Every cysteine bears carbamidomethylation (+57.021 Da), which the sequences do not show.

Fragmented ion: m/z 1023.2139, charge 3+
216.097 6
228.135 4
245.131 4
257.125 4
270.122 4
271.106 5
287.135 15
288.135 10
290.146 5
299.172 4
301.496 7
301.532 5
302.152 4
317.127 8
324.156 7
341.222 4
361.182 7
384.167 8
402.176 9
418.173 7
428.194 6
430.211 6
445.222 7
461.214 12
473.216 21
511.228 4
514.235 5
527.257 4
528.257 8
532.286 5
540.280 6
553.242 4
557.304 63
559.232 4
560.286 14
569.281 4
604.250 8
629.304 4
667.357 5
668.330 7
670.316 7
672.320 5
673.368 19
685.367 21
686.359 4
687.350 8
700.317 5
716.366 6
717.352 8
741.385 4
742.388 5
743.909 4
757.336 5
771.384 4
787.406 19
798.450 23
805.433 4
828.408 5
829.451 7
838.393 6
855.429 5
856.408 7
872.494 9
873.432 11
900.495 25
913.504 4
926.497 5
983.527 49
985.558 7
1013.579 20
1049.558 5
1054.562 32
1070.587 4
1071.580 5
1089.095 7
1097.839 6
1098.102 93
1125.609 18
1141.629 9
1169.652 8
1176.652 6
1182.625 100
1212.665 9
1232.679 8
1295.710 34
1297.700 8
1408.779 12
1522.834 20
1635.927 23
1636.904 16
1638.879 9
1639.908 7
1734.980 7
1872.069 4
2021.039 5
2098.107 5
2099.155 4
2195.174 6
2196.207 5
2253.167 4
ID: WTNAMLGVPPEHVLNLIGAAGQLQPVADR [confident]
Mods: none | Formula: C137H219N39O39S | Bond coverage: 23 of 28 | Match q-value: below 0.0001 | Precursor neutral mass: 3066.620 Da | Stretches of unproven order: W1-T2, G7-V8, P10-E11, P25-V26, D28-R29
Peaks accounted for:
| m/z | ion |
|---|---|
| 216.097 | TN internal |
| 228.135 | LN internal |
| 245.131 | ML internal |
| 257.125 | AGQ internal |
| 270.122 | b2-H2O+ |
| 287.135 | TNA internal |
| 288.135 | b2+ |
| 290.146 | y2+ |
| 299.172 | GQL internal |
| 302.152 | MLG internal |
| 317.127 | NAM internal |
| 324.156 | PPE internal |
| 361.182 | y3+ |
| 384.167 | b3-H2O+ |
| 402.176 | b3+ |
| 418.173 | TNAM internal |
| 430.211 | NAML internal |
| 445.222 | a4+ |
| 461.214 | PPEH internal |
| 473.216 | b4+ |
| 540.280 | y5-NH3+ |
| 557.304 | y5+ |
| 560.286 | PPEHV internal |
| 604.250 | b5+ |
| 667.357 | y6-H2O+ |
| 668.330 | y6-NH3+ |
| 673.368 | PPEHVL internal |
| 685.367 | y6+ |
| 700.317 | b6-NH3+ |
| 717.352 | b6+ |
| 757.336 | b7-NH3+ |
| 798.450 | y7+ |
| 855.429 | b8-H2O+ |
| 856.408 | b8-NH3+ |
| 873.432 | b8+ |
| 926.497 | y8+ |
| 983.527 | y9+ |
| 1049.558 | y20++ |
| 1054.562 | y10+ |
| 1071.580 | b21++ |
| 1089.095 | y21-H2O++ |
| 1098.102 | y21++ |
| 1125.609 | y11+ |
| 1182.625 | y12+ |
| 1232.679 | y24++ |
| 1295.710 | y13+ |
| 1408.779 | y14+ |
| 1522.834 | y15+ |
| 1635.927 | y16+ |
| 1734.980 | y17+ |
| 1872.069 | y18+ |
| 2098.107 | y20+ |
| 2195.174 | y21+ |
| 2253.167 | b22-NH3+ |

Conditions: In terms of species, the sample is from Streptomyces peucetius subsp. caesius. Biomass lysed in SDS buffer, chloroform-methanol precipitation, RapiGest, DTT/iodoacetamide, trypsin digestion, StageTip C18 desalting; nanoLC (HSS T3 C18) on Q Exactive HF, positive DDA, MaxQuant LFQ. The digesting enzyme was trypsin. Instrument and fragmentation method: Q Exactive HF, HCD.